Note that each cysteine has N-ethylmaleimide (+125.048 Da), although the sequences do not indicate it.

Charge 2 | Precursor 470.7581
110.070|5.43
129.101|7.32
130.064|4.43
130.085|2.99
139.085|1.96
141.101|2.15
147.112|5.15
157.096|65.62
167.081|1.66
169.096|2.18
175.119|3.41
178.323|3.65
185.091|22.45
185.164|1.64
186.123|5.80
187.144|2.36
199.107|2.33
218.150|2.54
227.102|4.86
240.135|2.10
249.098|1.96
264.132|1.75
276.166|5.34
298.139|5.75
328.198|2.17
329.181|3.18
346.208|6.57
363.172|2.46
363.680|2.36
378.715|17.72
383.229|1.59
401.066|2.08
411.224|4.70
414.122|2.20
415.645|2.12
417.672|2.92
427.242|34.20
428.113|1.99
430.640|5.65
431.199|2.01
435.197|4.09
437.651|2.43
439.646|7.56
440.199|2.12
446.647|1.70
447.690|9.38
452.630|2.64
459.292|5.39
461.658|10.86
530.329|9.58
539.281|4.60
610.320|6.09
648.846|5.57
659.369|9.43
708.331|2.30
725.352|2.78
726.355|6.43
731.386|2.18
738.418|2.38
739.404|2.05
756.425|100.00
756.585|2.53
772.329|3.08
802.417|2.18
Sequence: SPPEALQAK, probability 99%
Molecular formula: C41H69N11O14; Precursor error: -1.0 ppm; Share of listed intensity explained: 71%; Bond coverage: 8 of 8; Protein: BY PROTMAP: gi|472582279|gb|EMS19971.1| 8-amino-7-oxononanoate synthase [Rhodosporidium toruloides NP11] gi|647400184|emb|CDR45444.1| RHTO0S11e00276g1_1 [Rhodosporidium toruloides] (FGENESH: predicted gene_3.8, A0A0K3CES2)
Fragment assignments: 756.425: y7, 157.096: a2, 427.242: y8++, 185.091: b2, 378.715: y7++, 530.329: y5, 659.369: y6, 129.101: y1-H2O, 346.208: y3, 610.320: int. PEALQA, 298.139: int. PEA, 459.292: y4, 147.112: y1, 227.102: int. PE, 411.224: int. PEAL, 539.281: int. PEALQ, 329.181: y3-NH3, 130.085: y1-NH3, 218.150: y2, 738.418: y7-H2O, 199.107: int. PE-CO, 328.198: y3-H2O, 739.404: y7-NH3, 264.132: b3-H2O, 167.081: b2-H2O

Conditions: Species in the dataset: Yarrowia lipolytica and Rhodotorula toruloides. Sample details: strain: IFO0880; material: cells; method: label-free data-dependent acquisition, Orbitrap Fusion Lumos. Digestion enzyme: trypsin. Fragmentation was carried out by HCD.